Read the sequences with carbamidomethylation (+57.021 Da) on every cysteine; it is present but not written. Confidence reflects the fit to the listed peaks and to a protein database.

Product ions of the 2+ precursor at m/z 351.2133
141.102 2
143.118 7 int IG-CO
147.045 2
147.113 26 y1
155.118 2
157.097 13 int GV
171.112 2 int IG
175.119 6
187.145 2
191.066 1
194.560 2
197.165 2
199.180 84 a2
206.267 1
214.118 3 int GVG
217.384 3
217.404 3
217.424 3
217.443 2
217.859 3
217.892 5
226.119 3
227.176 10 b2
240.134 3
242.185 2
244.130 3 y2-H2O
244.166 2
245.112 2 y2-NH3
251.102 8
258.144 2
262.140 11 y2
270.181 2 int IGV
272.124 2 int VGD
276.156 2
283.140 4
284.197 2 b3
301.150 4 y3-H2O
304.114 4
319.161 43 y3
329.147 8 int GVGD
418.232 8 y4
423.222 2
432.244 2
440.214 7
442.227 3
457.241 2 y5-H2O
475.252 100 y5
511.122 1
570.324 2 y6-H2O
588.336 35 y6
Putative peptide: IIGVGDK [confident]
Modified residues: none
Formula: C31H56N8O10
Mass error: +0.2 ppm
Intensity explained: 82%
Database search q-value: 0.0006
Neutral mass: 700.412 Da

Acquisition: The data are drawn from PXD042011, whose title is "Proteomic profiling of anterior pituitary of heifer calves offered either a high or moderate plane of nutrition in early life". organism=Bos taurus. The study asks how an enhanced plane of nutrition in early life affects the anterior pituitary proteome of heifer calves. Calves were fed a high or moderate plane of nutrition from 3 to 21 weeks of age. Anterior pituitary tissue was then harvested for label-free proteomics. Sample details: material: anterior pituitary; time: 21 weeks of age. Proteolysis was carried out with trypsin. Mass spectrometer: Q Exactive HF. Fragmentation method: HCD.